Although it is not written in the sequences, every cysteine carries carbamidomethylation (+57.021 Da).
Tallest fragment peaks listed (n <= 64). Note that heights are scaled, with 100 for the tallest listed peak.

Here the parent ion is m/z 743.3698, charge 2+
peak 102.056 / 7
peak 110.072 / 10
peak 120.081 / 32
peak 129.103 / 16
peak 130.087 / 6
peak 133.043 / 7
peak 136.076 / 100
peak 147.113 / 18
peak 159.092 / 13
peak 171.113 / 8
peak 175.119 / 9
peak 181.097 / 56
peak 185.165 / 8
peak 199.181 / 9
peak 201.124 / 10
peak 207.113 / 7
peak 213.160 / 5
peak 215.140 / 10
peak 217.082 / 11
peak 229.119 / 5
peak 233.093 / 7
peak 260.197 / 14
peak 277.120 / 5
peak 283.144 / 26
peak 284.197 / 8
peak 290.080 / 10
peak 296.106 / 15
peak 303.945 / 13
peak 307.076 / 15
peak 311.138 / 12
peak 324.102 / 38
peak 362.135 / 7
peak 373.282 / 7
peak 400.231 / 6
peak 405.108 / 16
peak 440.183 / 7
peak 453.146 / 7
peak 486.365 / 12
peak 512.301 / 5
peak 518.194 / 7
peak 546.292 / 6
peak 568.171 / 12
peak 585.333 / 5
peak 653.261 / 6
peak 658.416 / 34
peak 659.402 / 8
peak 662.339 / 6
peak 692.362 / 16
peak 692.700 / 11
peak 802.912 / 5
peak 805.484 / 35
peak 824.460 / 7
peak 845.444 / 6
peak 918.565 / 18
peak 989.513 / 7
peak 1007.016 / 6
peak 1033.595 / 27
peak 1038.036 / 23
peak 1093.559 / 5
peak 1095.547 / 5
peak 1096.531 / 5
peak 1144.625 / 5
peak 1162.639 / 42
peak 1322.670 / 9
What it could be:
#1 YCEDLFGDLLLK (confidence 0.99)
Theoretical neutral mass: 1484.7221 Da | Precursor error: +2.0 ppm | Share of listed intensity explained: 57% | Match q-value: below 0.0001 | Species: Mus musculus | Order not fixed by the main ion series: G7-D8
Fragment ions:
ion	m/z
immonium E	102.056
immonium F	120.081
y1-H2O+	129.103
y1-NH3+	130.087
immonium C(cam)	133.043
immonium Y	136.076
y1+	147.113
internal DL-CO	201.124
internal DL	229.119
y2+	260.197
internal CE	290.080
a2+	296.106
b2+	324.102
y3+	373.282
internal CED	405.108
b3+	453.146
y4+	486.365
internal CEDL	518.194
b4+	568.171
y6+	658.416
y7+	805.484
y8+	918.565
y9+	1033.595
y10-H2O+	1144.625
y10+	1162.639
y11+	1322.670
Probable co-eluting peptide: YFEITDEPPYIHFLNTFTSKEPQR, charge 4, m/z 743.87; its peaks: y1+ 175.119, b2+ 311.138, y3+ 400.231, b3+ 440.183, y7+ 845.444, y9+ 1093.559

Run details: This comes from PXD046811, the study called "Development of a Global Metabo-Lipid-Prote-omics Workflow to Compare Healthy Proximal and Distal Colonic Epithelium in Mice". Sample origin: Mus musculus. Sample details: genotype: wild type; health: healthy. Peptides were generated by digestion with trypsin. Acquisition: HCD on Q Exactive HF-X.